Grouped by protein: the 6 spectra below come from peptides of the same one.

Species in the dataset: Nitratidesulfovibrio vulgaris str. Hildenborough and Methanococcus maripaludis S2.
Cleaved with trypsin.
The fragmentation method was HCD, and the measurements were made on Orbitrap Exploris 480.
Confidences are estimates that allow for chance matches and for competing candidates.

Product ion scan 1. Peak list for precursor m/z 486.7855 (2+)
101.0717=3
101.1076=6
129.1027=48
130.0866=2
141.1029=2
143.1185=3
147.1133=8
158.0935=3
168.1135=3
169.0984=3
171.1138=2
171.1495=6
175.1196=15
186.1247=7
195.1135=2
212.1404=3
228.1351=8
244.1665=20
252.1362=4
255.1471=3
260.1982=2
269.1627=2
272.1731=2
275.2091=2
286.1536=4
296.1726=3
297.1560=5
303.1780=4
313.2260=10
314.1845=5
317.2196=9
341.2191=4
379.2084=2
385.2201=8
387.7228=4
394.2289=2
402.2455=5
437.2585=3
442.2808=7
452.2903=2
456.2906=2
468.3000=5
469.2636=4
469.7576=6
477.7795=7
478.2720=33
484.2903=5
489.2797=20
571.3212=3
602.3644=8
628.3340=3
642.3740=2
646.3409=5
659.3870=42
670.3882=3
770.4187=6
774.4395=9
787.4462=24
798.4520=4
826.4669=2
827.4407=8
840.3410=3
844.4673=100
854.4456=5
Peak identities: 175.1196 = y(1) +R, 303.1780 = y(2) +Q, 402.2455 = y(3) +V, 489.2797 = y(4) +S, 602.3644 = y(5) +L, 659.3870 = y(6) +G, 787.4462 = y(7) +Q, 394.2289 = y(7)++, 844.4673 = y(8) +G, 186.1247 = b(2) +KG, 314.1845 = b(3) +Q, 484.2903 = b(5) +GL, 571.3212 = b(6) +S, 670.3882 = b(7) +V, 798.4520 = b(8) +Q, 158.0935 = y(1)-NH3, 286.1536 = y(2)-NH3, 385.2201 = y(3)-NH3, 770.4187 = y(7)-NH3, 827.4407 = y(8)-NH3, 168.1135 = b(2)-H2O, 169.0984 = b(2)-NH3, 296.1726 = b(3)-H2O, 297.1560 = b(3)-NH3, 101.1076 = a(1), 477.7795 = parent-H2O++, 478.2720 = parent-NH3++, 143.1185 = int(GL-CO), 171.1138 = int(GL), 228.1351 = int(VQ), 101.0717 = Q immonium
Leading candidate: KGQGLSVQR, probability 99%

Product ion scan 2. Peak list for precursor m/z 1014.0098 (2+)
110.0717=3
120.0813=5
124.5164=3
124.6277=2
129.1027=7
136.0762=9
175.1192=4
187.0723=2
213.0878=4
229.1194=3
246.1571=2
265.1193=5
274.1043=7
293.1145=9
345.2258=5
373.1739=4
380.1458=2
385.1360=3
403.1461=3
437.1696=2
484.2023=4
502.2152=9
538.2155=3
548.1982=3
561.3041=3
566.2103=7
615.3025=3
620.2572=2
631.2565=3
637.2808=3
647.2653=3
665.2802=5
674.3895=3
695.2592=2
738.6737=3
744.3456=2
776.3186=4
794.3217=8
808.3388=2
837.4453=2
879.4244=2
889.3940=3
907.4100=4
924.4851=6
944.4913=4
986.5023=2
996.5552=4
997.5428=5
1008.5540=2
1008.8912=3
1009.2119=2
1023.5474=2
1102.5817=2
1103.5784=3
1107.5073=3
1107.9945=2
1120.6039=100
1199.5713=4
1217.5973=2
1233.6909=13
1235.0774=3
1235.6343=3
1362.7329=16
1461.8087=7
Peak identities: 175.1192 = y(1) +R, 246.1571 = y(2) +A, 345.2258 = y(3) +V, 561.3041 = y(5) +TD, 674.3895 = y(6) +L, 837.4453 = y(7) +Y, 924.4851 = y(8) +S, 1023.5474 = y(9) +V, 1120.6039 = y(10) +P, 1233.6909 = y(11) +I, 1362.7329 = y(12) +E, 1461.8087 = y(13) +V, 293.1145 = b(2) +YE, 380.1458 = b(3) +S, 437.1696 = b(4) +G, 566.2103 = b(5) +E, 665.2802 = b(6) +V, 794.3217 = b(7) +E, 907.4100 = b(8) +I, 1102.5817 = y(10)-H2O, 1103.5784 = y(10)-NH3, 548.1982 = b(5)-H2O, 647.2653 = b(6)-H2O, 776.3186 = b(7)-H2O, 889.3940 = b(8)-H2O, 265.1193 = a(2), 538.2155 = a(5), 637.2808 = a(6), 187.0723 = int(GE), 229.1194 = int(EV), 274.1043 = int(ESG), 373.1739 = int(SGEV), 403.1461 = int(ESGE), 136.0762 = Y immonium
Leading candidate: YESGEVEIPVSYLTDVAR, probability 99%

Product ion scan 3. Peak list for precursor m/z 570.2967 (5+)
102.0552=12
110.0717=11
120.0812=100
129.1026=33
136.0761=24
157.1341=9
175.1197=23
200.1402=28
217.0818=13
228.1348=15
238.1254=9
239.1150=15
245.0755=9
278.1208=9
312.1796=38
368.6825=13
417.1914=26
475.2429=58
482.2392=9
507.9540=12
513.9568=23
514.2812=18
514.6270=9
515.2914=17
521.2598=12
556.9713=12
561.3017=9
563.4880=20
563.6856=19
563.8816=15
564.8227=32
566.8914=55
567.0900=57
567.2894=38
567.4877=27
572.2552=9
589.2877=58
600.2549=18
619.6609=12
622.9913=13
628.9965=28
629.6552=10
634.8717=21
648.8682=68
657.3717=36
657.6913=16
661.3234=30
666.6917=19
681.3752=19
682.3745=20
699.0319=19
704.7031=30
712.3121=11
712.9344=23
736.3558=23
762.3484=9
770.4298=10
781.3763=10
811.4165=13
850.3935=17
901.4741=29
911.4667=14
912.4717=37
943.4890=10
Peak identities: 175.1197 = y(1) +R, 312.1796 = y(2) +H, 475.2429 = y(3) +Y, 238.1254 = y(3)++, 589.2877 = y(4) +N, 736.3558 = y(5) +F, 368.6825 = y(5)++, 850.3935 = y(6) +N, 712.3121 = y(11)++, 417.1914 = b(3) +RME, 661.3234 = b(5) +PF, 515.2914 = b(8)++ +IVR, 564.8227 = b(9)++ +V, 648.8682 = b(11)++ +PA, 770.4298 = b(13)++ +KD, 513.9568 = b(13)+++, 556.9713 = b(14)+++ +E, 628.9965 = b(16)+++ +SE, 666.6917 = b(17)+++ +L, 704.7031 = b(18)+++ +N, 572.2552 = y(4)-NH3, 566.8914 = parent-NH3^5, 200.1402 = int(AK), 217.0818 = int(ES), 228.1348 = int(LN), 245.0755 = int(DE), 102.0552 = E immonium, 110.0717 = H immonium, 120.0812 = F immonium, 136.0761 = Y immonium, 567.0900 = parent-NH3^5 isotope, 567.2894 = parent-NH3^5 2nd isotope, 567.4877 = parent-NH3^5 3rd isotope
Leading candidate: RMEPFIVRVPAKDESELNFNYHR, probability 99%

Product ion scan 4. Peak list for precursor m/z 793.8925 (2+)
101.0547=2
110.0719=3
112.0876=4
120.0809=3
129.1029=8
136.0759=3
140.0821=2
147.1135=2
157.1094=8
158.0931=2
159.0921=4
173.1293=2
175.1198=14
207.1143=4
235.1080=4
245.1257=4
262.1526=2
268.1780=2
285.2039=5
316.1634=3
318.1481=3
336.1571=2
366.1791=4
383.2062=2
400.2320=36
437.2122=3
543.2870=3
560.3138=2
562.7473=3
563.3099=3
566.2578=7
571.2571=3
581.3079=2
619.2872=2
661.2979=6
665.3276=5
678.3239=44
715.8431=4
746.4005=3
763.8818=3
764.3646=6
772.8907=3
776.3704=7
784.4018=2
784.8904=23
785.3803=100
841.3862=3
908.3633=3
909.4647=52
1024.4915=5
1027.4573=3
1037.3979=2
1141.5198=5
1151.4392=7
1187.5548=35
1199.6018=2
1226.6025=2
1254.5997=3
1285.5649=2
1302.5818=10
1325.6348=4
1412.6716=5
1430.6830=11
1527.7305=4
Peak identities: 175.1198 = y(1) +R, 262.1526 = y(2) +S, 560.3138 = y(5) +NLA, 746.4005 = y(6) +W, 909.4647 = y(7) +Y, 1024.4915 = y(8) +D, 1187.5548 = y(9) +Y, 1302.5818 = y(10) +D, 1430.6830 = y(11) +K, 715.8431 = y(11)++, 285.2039 = b(2) +RK, 400.2320 = b(3) +D, 678.3239 = b(5) +YD, 841.3862 = b(6) +Y, 1027.4573 = b(7) +W, 1141.5198 = b(8) +N, 571.2571 = b(8)++, 1254.5997 = b(9) +L, 1325.6348 = b(10) +A, 1412.6716 = b(11) +S, 157.1094 = y(1)-H2O, 158.0931 = y(1)-NH3, 245.1257 = y(2)-NH3, 316.1634 = y(3)-NH3, 543.2870 = y(5)-NH3, 1285.5649 = y(10)-NH3, 268.1780 = b(2)-NH3, 383.2062 = b(3)-NH3, 661.2979 = b(5)-NH3, 562.7473 = b(8)-NH3++, 619.2872 = b(9)-NH3++, 1226.6025 = a(9), 784.8904 = parent-H2O++, 785.3803 = parent-NH3++, 112.0876 = R-NH3 immonium, 136.0759 = Y immonium, 159.0921 = W immonium
Leading candidate: RKDYDYWNLASR, probability 99%

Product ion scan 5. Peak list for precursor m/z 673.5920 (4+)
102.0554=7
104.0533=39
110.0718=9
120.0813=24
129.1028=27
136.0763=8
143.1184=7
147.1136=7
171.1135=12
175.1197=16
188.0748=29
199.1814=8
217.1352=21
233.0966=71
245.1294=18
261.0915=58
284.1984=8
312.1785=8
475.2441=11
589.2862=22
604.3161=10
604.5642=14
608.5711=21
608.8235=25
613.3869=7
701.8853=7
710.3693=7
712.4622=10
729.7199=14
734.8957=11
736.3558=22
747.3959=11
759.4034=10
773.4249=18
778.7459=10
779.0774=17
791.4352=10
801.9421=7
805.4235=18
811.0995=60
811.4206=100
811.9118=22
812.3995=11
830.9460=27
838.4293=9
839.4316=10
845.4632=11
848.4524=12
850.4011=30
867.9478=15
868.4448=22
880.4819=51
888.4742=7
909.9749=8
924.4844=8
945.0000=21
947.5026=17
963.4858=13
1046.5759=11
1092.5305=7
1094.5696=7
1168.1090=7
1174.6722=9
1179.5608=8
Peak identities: 175.1197 = y(1) +R, 312.1785 = y(2) +H, 475.2441 = y(3) +Y, 589.2862 = y(4) +N, 736.3558 = y(5) +F, 850.4011 = y(6) +N, 963.4858 = y(7) +L, 1092.5305 = y(8) +E, 1179.5608 = y(9) +S, 729.7199 = y(18)+++, 778.7459 = y(19)+++ +F, 811.0995 = y(20)+++ +P, 608.5711 = y(20)++++, 261.0915 = b(2) +ME, 233.0966 = a(2), 613.3869 = int(PFIVR), 102.0554 = E immonium, 104.0533 = M immonium, 110.0718 = H immonium, 120.0813 = F immonium, 136.0763 = Y immonium, 608.8235 = y(20)++++ isotope, 779.0774 = y(19)+++ isotope
Leading candidate: MEPFIVRVPAKDESELNFNYHR, probability 99%

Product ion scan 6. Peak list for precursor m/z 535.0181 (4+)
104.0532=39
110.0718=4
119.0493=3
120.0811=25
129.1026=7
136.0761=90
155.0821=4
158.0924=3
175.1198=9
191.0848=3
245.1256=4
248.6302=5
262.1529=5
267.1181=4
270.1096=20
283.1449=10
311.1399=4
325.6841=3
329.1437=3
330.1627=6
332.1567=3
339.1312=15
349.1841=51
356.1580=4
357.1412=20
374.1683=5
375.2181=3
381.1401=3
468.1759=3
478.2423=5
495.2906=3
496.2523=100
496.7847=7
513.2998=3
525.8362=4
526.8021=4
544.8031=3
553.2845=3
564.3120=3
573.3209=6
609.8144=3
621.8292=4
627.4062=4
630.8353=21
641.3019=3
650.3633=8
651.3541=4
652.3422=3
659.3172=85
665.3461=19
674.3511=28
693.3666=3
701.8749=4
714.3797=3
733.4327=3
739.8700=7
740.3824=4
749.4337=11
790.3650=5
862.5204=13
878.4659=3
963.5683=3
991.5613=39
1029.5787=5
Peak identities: 175.1198 = y(1) +R, 262.1529 = y(2) +S, 349.1841 = y(3) +S, 496.2523 = y(4) +F, 248.6302 = y(4)++, 659.3172 = y(5) +Y, 330.1627 = y(5)++, 790.3650 = y(6) +M, 513.2998 = b(5), 650.3633 = b(6) +H, 325.6841 = b(6)++, 749.4337 = b(7) +V, 375.2181 = b(7)++, 862.5204 = b(8) +L, 991.5613 = b(9) +E, 573.3209 = b(11)++ +PG, 630.8353 = b(12)++ +D, 674.3511 = b(13)++ +S, 739.8700 = b(14)++ +M, 158.0924 = y(1)-NH3, 245.1256 = y(2)-NH3, 332.1567 = y(3)-NH3, 478.2423 = y(4)-H2O, 641.3019 = y(5)-H2O, 495.2906 = b(5)-H2O, 564.3120 = b(11)-H2O++, 621.8292 = b(12)-H2O++, 665.3461 = b(13)-H2O++, 963.5683 = a(9), 155.0821 = int(PG), 270.1096 = int(PGD), 283.1449 = int(YF-CO), 311.1399 = int(YF), 357.1412 = int(PGDS), 104.0532 = M immonium, 110.0718 = H immonium, 120.0811 = F immonium, 136.0761 = Y immonium
Leading candidate: LGDKVHVLEPGDSMYFSSR, probability 99%

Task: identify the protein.
DNA-binding protein (DVU_2251, Q729U7, Nitratidesulfovibrio vulgaris).

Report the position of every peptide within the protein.
YESGEVEIPVSYLTDVAR (43-60), KGQGLSVQR (85-93), RKDYDYWNLASR (94-105), RMEPFIVRVPAKDESELNFNYHR (110-132), MEPFIVRVPAKDESELNFNYHR (111-132), LGDKVHVLEPGDSMYFSSR (148-166).

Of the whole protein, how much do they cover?
44% of the protein: 81 of 186 residues.